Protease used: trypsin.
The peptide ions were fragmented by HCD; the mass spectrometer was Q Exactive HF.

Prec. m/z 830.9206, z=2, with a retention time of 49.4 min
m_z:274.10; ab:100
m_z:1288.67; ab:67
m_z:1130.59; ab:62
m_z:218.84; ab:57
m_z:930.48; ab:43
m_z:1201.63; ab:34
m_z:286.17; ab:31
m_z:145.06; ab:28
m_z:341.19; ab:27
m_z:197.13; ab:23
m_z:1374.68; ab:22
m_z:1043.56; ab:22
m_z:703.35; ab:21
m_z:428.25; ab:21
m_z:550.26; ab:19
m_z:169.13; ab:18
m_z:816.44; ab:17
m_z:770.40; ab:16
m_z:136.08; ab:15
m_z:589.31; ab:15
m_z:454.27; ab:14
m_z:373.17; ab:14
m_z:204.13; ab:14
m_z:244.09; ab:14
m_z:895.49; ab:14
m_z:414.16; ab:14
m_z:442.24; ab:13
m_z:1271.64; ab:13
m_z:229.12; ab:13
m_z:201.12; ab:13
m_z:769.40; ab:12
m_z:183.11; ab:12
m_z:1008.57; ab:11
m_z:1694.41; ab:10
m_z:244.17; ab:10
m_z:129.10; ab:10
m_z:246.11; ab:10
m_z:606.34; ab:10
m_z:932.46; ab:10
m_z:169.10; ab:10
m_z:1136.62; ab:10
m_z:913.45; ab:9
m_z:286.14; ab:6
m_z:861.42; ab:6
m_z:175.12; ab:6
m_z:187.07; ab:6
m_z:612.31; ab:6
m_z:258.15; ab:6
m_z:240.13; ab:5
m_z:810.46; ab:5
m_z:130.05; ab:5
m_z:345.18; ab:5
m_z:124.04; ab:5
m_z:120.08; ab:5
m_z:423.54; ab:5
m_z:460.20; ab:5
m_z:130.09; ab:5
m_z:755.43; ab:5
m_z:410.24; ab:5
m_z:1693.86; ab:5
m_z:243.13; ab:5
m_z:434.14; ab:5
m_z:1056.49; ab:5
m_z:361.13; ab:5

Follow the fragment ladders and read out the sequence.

Given a precursor m/z of 830.9206 and a charge of 2+, the neutral mass equals 1659.827 Da.

y series (read from the C-terminus; start 19.018, water plus a proton):
y2 204.13: +185.11 = a mass that would fit G + K
y3 341.19: +137.06 = H
y4 442.24: +101.05 = T
y5 589.31: +147.07 = F
y6 703.35: +114.04 = N
y7 816.44: +113.09 = L/I
y8 930.48: +114.04 = N
y9 1043.56: +113.08 = L/I
y10 1130.59: +87.03 = S
y11 1201.63: +71.04 = A
y12 1288.67: +87.04 = S
Subtract the last y ion from the whole peptide (MH+): 372.16 = maybe W + W

From a start of one proton (1.007), the b ions read from the N-terminal end:
b2 145.06: +144.05 = a mass that would fit G + S
b3 274.10: +129.04 = E
b4 373.17: +99.07 = V
b5 460.20: +87.03 = S

Partial sequence: [gap 144.05]EVSASLNLNFTH[gap 185.11]. L stands for leucine or isoleucine, which have the same mass.

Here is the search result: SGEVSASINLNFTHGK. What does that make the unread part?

- SG: calculated 144.053, observed 144.05
- GK: calculated 185.116, observed 185.11
Whole peptide: calculated 1659.822 Da, measured 1659.827.

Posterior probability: 99%
Fragment annotation: {"Imm-F": 120.08, "y1-H2O": 129.10, "y1-NH3": 130.09, "b2": 145.06, "internal-SI-H2O": 183.11, "internal-GE": 187.07, "internal-SI": 201.12, "y2": 204.13, "internal-EV": 229.12, "internal-VSA-H2O": 240.13, "a3": 246.11, "internal-VSA": 258.15, "b3": 274.10, "internal-GEV": 286.14, "y3": 341.19, "a4": 345.18, "b4": 373.17, "internal-SINL": 428.25, "y4": 442.24, "b5": 460.20, "y5": 589.31, "y6": 703.35, "y7": 816.44, "y8-NH3": 913.45, "y8": 930.48, "y9": 1043.56, "y10": 1130.59, "y11": 1201.63, "y12-NH3": 1271.64, "y12": 1288.67}